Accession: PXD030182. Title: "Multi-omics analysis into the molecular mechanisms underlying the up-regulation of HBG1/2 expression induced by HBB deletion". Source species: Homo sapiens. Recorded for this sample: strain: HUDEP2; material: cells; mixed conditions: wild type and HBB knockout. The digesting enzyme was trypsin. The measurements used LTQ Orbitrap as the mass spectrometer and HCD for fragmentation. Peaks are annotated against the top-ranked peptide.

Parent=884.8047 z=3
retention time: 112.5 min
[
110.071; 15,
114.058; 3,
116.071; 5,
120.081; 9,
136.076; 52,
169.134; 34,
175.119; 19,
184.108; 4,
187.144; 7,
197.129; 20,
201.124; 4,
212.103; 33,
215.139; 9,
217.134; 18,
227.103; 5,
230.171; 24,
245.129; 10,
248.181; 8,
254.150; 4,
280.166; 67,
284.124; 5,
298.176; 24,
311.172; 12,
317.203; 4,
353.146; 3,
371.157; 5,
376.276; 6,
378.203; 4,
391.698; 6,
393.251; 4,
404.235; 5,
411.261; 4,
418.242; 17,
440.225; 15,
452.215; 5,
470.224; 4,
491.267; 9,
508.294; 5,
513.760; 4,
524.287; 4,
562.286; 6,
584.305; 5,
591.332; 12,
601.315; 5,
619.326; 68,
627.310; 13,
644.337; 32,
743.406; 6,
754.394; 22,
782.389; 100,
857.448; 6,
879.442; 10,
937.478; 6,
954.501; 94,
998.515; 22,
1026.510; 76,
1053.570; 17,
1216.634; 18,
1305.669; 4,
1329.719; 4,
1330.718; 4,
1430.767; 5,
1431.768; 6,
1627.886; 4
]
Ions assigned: 175.119 (y1); 418.242 (y4); 644.337 (y6); 743.406 (y7); 857.448 (y8); 954.501 (y9); 1053.570 (y10); 1216.634 (y11); 1329.719 (y12); 1430.767 (y13); 317.203 (b1); 404.235 (b2); 491.267 (b3); 619.326 (b4); 782.389 (b5); 879.442 (b6); 1026.510 (b7); 627.310 (y6-NH3); 937.478 (y9-NH3); 601.315 (b4-H2O); 1305.669 (b10-H2O); 591.332 (a4); 754.394 (a5); 998.515 (a7); 169.134 (PV-CO internal); 184.108 (PN-CO internal); 187.144 (TL-CO internal); 197.129 (PV internal); 201.124 (VT internal); 212.103 (PN internal); 215.139 (TL internal); 217.134 (PF-CO internal); 227.103 (PE internal); 245.129 (PF internal); 280.166 (PVT-H2O internal); 284.124 (PEG internal); 298.176 (PVT internal); 311.172 (VPN internal); 371.157 (PEGS internal); 378.203 (TLY internal); 411.261 (PVTL internal); 470.224 (PEGSV internal); 120.081 (imm(F)); 136.076 (imm(Y)); 230.171 (whole tag); 1330.718 (y12 13C); 1431.768 (y13 13C)
Sequence: [TMT6plex]-SSSQYPFPVTLYVPNVPEGSVR
Reliability: 0.99
Mods: a TMT 6/10/11-plex tag on the N-terminus | Molecular formula: C119[13C]4H187N28[15N]O36 | Intensity explained: 90% | Bonds covered: 17 of 21 | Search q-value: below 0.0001 | Source protein: Rab GTPase-activating protein 1-like (RABGAP1L, Q5R372) | Residues whose order the peaks leave open: P8-V9, P17-E18, G19-V21